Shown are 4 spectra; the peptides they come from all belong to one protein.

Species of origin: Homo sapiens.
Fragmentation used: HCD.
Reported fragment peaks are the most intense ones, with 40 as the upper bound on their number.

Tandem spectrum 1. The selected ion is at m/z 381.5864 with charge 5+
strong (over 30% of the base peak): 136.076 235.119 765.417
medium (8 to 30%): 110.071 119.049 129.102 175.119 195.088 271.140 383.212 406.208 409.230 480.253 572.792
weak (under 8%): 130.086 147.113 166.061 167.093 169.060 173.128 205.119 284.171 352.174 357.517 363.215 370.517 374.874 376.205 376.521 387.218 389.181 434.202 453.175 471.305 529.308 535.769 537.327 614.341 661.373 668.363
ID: VGNYYYGQGHPMKPHR
ID confidence: almost certain
Peak labels: 175.119 -> y1; 409.230 -> y3; 205.119 -> y3++; 537.327 -> y4; 668.363 -> y5; 765.417 -> y6; 383.212 -> y6++; 480.253 -> y8++; 572.792 -> y10++; 271.140 -> b3; 434.202 -> b4; 535.769 -> y9-NH3++; 129.102 -> a2; 406.208 -> a4; 167.093 -> internal GH-CO; 195.088 -> internal GH; 235.119 -> internal HP; 363.215 -> internal KPH; 110.071 -> imm(H); 136.076 -> imm(Y)

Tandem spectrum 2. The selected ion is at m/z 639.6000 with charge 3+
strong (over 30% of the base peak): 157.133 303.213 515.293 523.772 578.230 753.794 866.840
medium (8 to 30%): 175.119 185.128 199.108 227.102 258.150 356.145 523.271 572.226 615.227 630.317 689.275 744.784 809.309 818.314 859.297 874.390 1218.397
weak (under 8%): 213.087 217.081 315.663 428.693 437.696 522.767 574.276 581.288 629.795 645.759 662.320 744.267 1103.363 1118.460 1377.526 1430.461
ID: AIPEESGDEDEDDPDKR
ID confidence: highly likely
Peak labels: 175.119 -> y1; 303.213 -> y2; 515.293 -> y4; 258.150 -> y4++; 630.317 -> y5; 315.663 -> y5++; 874.390 -> y7; 437.696 -> y7++; 1118.460 -> y9; 645.759 -> y11++; 1377.526 -> y12; 689.275 -> y12++; 753.794 -> y13++; 818.314 -> y14++; 866.840 -> y15++; 578.230 -> y15+++; 185.128 -> b2; 428.693 -> y7-H2O++; 744.784 -> y13-H2O++; 809.309 -> y14-H2O++; 157.133 -> a2; 199.108 -> internal PE-CO; 213.087 -> internal DP; 217.081 -> internal ES; 227.102 -> internal PE; 356.145 -> internal PEE; 615.227 -> internal PEESGD

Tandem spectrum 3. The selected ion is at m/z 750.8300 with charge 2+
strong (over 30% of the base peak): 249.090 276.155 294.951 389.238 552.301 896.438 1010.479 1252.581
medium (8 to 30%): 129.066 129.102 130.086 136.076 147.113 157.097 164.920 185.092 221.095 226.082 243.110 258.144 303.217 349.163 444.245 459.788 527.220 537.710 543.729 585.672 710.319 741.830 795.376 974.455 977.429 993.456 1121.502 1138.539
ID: M[Oxidation]TNQNTNEYLEK
ID confidence: highly likely
Peak labels: 147.113 -> y1; 276.155 -> y2; 389.238 -> y3; 552.301 -> y4; 896.438 -> y7; 1010.479 -> y8; 1138.539 -> y9; 1252.581 -> y10; 249.090 -> b2; 129.102 -> y1-H2O; 130.086 -> y1-NH3; 258.144 -> y2-H2O; 993.456 -> y8-NH3; 1121.502 -> y9-NH3; 185.092 -> b2-CH4SO; 221.095 -> a2; 741.830 -> p-H2O++; 243.110 -> internal NQ; 136.076 -> imm(Y)

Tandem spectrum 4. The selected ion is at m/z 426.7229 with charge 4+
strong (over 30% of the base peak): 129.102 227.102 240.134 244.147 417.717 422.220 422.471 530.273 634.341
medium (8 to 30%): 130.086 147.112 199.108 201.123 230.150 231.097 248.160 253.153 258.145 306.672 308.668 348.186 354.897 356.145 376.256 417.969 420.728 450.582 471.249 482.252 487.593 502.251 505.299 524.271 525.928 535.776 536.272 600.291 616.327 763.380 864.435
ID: PEEKKEVTEEEKTK
ID confidence: almost certain
Peak labels: 147.112 -> y1; 248.160 -> y2; 376.256 -> y3; 505.299 -> y4; 253.153 -> y4++; 634.341 -> y5; 763.380 -> y6; 864.435 -> y7; 482.252 -> y8++; 536.272 -> y13+++; 227.102 -> b2; 356.145 -> b3; 306.672 -> b5++; 420.728 -> b7++; 471.249 -> b8++; 535.776 -> b9++; 600.291 -> b10++; 129.102 -> y1-H2O; 130.086 -> y1-NH3; 230.150 -> y2-H2O; 244.147 -> y4-H2O++; 616.327 -> y5-H2O; 308.668 -> y5-H2O++; 199.108 -> a2; 422.220 -> p-H2O++++; 422.471 -> p-NH3++++; 201.123 -> internal VT; 231.097 -> internal TE; 240.134 -> internal EK-H2O; 258.145 -> internal EK

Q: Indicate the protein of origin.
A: Histone deacetylase 1 (HDAC1, Q13547).

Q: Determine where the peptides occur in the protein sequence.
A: VGNYYYGQGHPMKPHR (19-34), MTNQNTNEYLEK (350-361), AIPEESGDEDEDDPDKR (388-404), PEEKKEVTEEEKTK (453-466).

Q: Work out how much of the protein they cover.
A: They cover 59 of 482 residues (12%).